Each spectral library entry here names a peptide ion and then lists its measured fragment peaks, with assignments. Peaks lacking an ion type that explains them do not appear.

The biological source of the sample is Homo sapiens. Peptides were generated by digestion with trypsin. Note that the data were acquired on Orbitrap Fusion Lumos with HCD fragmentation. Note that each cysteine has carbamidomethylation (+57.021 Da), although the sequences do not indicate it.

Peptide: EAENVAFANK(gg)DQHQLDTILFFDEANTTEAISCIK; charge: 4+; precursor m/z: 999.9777
245.076[1970][internal DE] 260.198[1853][y2+] 263.104[2559][internal FD] 410.170[1825][internal FFD] 420.229[2364][y3+]
507.260[10000][y4+] 525.234[4214][b5-H2O+] 526.216[1516][b5-NH3+] 543.241[3469][b5+] 596.267[2085][b6-H2O+]
614.280[2525][b6+] 620.346[3840][y5+] 691.381[5854][y6+] 761.345[1732][b7+] 820.425[6619][y7+]
921.469[7409][y8+] 1022.512[3492][y9+] 1061.492[3182][b18-NH3++] 1069.993[2001][b18++] 1118.049[2283][b19-NH3++]
1118.558[3834][y10-H2O+] 1119.532[2933][y10-NH3+] 1126.554[2591][b19++] 1127.046[5161][b19++ 13C] 1136.562[8619][y10+]
1190.576[1979][y11-NH3+] 1191.571[1987][b20-NH3++] 1200.078[2581][b20++] 1207.596[3779][y11+] 1431.677[3086][b12+]
1451.677[2076][y13+]
Est. probability: 99%

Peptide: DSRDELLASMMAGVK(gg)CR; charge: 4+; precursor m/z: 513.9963
159.077[1336][internal AS] 175.119[1514][y1+] 219.079[1726][internal SM] 577.287[4286][y3+] 603.236[4666][b5+]
676.357[1688][y4+] 716.321[10000][b6+] 733.379[6945][y5+] 804.415[6512][y6+] 829.407[2432][b7+]
935.456[3539][y7+]
Est. probability: 99%

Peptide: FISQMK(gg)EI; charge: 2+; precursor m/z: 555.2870
120.080[4612][Imm-F] 132.101[911][y1+] 216.097[1174][internal SQ] 233.165[10000][a2+] 243.134[1509][y2-H2O+]
261.160[2314][b2+] 347.139[563][internal SQM] 354.178[227][internal K(gg)E-H2O] 372.188[1163][internal K(gg)E] 374.187[1160][internal MK(gg)]
425.219[166][b6++] 476.251[275][b4+] 502.247[184][internal QMK(gg)] 503.227[807][internal MK(gg)E] 503.286[992][y3+]
589.280[1882][b5-H2O+] 607.294[342][b5+] 616.311[264][y4-H2O+] 634.325[1356][y4+] 744.377[273][y5-H2O+]
745.357[291][y5-NH3+] 849.419[2695][b6+] 962.500[186][y7+] 978.471[332][b7+]
Est. probability: 99%

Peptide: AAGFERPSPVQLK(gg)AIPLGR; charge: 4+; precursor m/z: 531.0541
175.119[662][y1+] 200.102[657][b3+] 221.641[1798][y4++] 268.166[712][internal PLG] 381.250[775][internal IPLG]
425.251[676][y4-NH3+] 427.265[1179][internal LK(gg)A] 434.770[851][y7++] 442.277[10000][y4+] 490.242[598][internal GFER]
491.314[758][y8++] 555.360[2334][y5+] 626.399[6729][y6+] 660.372[681][y17+++] 816.392[605][b8+]
868.538[2375][y7+] 981.618[2030][y8+] 1012.518[620][b10+] 1013.529[651][b10+ 13C] 1140.570[726][b11+]
Est. probability: 99%